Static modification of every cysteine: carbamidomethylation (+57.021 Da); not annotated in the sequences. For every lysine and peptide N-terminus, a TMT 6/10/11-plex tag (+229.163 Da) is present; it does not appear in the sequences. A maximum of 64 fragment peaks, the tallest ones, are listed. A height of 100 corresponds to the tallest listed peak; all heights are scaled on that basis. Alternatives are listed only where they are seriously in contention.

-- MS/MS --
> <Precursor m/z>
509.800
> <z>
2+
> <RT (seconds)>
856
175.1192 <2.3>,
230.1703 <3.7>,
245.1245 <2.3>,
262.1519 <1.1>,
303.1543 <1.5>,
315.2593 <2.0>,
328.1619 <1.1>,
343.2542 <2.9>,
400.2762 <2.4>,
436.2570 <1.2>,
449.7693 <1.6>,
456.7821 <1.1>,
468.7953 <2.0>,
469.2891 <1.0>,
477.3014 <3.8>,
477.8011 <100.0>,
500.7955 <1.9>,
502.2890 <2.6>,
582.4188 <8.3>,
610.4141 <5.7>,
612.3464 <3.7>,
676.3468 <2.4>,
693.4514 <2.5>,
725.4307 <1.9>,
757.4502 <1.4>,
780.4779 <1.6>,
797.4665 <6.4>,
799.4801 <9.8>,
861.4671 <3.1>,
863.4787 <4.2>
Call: LGPIM(ox)SR
Probability correct: 90%
Mods: oxidation on M5
Molecular formula: C41[13C]4H80N11[15N]O12S
Calculated monoisotopic mass: 1017.5844 Da
Intensity explained: 77%
Bonds covered: 5 of 6
Protein match: 1,3-beta-glucan synthase (CHLRE_13g574900v5, A0A2K3CZX6)
Organism: Chlamydomonas reinhardtii
Order not shown by the fragments: P3-I4
Assignments: 175.1192: y1, 230.1703: cleaved tag, 245.1245: y2-NH3, 262.1519: y2, 315.2593: a1, 343.2542: b1, 400.2762: b2, 477.8011: precursor-CH4SO++, 500.7955: precursor-H2O++, 582.4188: a4, 610.4141: b4, 612.3464: y6-CH4SO, 676.3468: y6, 693.4514: b5-CH4SO, 757.4502: b5

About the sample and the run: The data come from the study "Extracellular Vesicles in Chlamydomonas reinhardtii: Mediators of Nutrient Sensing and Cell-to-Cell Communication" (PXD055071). Sampled organism(s): Chlamydomonas reinhardtii. Proteins were subjected to digestion with trypsin. Acquisition details: instrument Orbitrap Fusion, fragmentation HCD.